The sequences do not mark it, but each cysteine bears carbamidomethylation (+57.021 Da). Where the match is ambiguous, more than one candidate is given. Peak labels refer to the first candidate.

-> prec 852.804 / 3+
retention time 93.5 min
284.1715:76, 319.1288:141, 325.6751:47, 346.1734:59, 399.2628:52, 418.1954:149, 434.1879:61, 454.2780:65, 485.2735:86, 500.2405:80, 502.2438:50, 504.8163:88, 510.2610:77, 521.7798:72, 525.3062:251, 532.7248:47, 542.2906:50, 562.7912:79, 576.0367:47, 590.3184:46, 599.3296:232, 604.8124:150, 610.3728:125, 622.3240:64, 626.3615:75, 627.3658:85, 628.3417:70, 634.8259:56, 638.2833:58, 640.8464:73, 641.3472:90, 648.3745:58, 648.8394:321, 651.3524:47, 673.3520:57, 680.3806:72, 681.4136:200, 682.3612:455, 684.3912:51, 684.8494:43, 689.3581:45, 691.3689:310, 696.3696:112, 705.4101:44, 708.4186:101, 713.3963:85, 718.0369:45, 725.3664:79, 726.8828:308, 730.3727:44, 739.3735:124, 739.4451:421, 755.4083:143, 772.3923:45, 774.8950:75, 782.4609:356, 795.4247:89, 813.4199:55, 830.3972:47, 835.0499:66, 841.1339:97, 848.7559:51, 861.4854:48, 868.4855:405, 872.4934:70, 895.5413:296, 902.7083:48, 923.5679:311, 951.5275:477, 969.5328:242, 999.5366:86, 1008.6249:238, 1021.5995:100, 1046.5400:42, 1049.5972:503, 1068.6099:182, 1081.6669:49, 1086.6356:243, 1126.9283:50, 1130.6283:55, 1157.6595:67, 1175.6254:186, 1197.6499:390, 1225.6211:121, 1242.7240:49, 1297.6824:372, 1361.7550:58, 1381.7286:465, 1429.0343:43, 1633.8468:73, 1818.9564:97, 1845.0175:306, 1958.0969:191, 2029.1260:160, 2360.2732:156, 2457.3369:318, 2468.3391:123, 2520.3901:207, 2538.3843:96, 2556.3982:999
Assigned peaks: 284.17: y2 +HK, 525.31: y5 +AVA, 626.36: y6 +T, 739.45: y7 +L, 923.57: y9 +AL, 1086.64: y10 +Y, 1157.66: y11 +A, 680.38: y13++ +TT, 454.28: b4, 755.41: b7 +TEA, 868.49: b8 +I, 969.53: b9 +T, 485.27: b9++, 1068.61: b10 +V, 1197.65: b11 +E, 599.33: b11++, 1633.85: b15, 951.53: b9-H2O, 590.32: b11-H2O++, 640.85: b12-H2O++, 641.35: b12-NH3++, 1381.73: b13-H2O, 691.37: b13-H2O++, 726.88: b14-H2O++, 2556.40: precursor, 399.26: int ALLT
Proposed peptides:
1. RVPTTEAITVETTAYALLTAVAHK	0.99
Modified residues: none
Molecular formula: C114H190N30O36
Calculated monoisotopic mass: 2555.3959 Da
Matched intensity: 42%
Bond coverage: 13 of 23
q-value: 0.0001
Measured neutral mass: 2555.390 Da

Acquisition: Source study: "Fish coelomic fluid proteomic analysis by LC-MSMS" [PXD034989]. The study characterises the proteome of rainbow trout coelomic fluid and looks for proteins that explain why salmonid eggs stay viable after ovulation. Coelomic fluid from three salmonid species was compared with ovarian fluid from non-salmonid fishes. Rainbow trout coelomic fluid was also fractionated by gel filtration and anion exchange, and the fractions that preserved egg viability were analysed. The peptides come from proteins digested with trypsin. Note that the instrument was timsTOF Pro.